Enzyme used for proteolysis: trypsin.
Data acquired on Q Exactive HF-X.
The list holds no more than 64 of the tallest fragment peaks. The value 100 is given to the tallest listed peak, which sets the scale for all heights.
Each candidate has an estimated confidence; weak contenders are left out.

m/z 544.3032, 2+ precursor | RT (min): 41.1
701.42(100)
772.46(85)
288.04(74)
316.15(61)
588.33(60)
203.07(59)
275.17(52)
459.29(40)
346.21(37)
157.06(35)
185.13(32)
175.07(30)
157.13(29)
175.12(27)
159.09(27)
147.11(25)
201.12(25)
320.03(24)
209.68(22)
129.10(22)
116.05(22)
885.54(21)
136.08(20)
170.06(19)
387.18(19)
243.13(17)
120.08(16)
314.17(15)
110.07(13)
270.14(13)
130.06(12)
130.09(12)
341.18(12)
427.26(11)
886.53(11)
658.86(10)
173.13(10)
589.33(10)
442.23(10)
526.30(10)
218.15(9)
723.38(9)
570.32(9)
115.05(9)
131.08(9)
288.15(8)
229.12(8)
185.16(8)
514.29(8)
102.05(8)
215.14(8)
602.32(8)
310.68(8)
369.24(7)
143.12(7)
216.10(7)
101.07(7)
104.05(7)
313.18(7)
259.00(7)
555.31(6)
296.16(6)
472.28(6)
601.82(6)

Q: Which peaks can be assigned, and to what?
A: y_1 +K at 147.11 | y_2 +A at 218.15 | y_3 +G at 275.17 | y_4 +A at 346.21 | y_5 +L at 459.29 | y_6 +E at 588.33 | y_7 +L at 701.42 | y_8 +A at 772.46 | y_9 +L at 885.54 | b_2 +SD at 203.07 | b_3 +L at 316.15 | b_4 +A at 387.18 | y_1-H2O at 129.10 | y_1-NH3 at 130.09 | y_2-NH3 at 201.12 | y_6-H2O at 570.32 | a_2 at 175.07 | a_3 at 288.15 | int. LA-CO at 157.13 | int. LA at 185.13 | int. LE-CO at 215.14 | int. DL at 229.12 | int. LE at 243.13 | int. ALE-H2O at 296.16 | int. ALE at 314.17 | int. LALE at 427.26 | immonium E at 102.05

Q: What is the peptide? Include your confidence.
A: SDLALELAGAK
Assignment confidence: 99%

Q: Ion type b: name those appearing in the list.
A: b2, b3 and b4.